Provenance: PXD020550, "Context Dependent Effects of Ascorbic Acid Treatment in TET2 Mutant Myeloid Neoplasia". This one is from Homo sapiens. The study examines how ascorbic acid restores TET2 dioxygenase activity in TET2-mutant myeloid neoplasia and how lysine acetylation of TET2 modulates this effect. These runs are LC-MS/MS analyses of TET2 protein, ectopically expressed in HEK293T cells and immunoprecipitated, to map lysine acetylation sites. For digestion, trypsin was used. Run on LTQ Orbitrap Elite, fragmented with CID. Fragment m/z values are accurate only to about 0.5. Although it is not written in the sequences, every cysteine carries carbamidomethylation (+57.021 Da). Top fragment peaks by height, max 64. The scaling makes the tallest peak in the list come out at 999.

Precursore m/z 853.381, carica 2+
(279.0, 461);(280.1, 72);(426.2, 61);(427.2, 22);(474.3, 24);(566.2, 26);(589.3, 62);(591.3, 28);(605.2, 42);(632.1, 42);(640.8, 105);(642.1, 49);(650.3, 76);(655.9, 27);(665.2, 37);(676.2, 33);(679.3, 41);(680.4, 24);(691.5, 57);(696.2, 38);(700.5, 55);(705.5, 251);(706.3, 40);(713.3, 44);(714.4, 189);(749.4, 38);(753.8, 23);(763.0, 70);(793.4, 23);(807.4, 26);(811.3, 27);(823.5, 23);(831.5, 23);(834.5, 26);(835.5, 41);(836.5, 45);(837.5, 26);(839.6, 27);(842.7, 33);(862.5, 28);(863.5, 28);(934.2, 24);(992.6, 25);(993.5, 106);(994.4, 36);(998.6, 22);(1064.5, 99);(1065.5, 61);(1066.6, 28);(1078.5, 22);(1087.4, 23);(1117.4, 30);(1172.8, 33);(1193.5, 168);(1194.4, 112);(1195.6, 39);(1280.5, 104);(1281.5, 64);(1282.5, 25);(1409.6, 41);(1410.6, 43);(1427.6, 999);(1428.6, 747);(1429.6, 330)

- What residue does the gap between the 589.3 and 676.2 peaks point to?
  The spacing of 86.9 matches serine (S), whose residue mass is 87.0.

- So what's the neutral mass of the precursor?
  Applying (m/z − 1.00728) × 2 yields 1704.747 Da.

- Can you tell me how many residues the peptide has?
  Length: 15 residues.

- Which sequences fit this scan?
  ARFVDSGEMAESFPY (0.99)

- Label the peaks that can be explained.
  279.0 y2, 426.2 y3, 427.2 y3 isotope, 474.3 b4, 589.3 b5, 640.8 b12^2, 642.1 y5, 676.2 b6, 705.5 b13-18^2 or a7, 713.3 y6, 714.4 b13^2, 862.5 b8, 993.5 b9, 994.4 b9 isotope, 1064.5 b10, 1065.5 b10 isotope, 1117.4 y10, 1193.5 b11, 1194.4 b11 isotope, 1280.5 b12, 1281.5 b12 isotope, 1409.6 b13-18, 1410.6 b13-17, 1427.6 b13, 1428.6 b13 isotope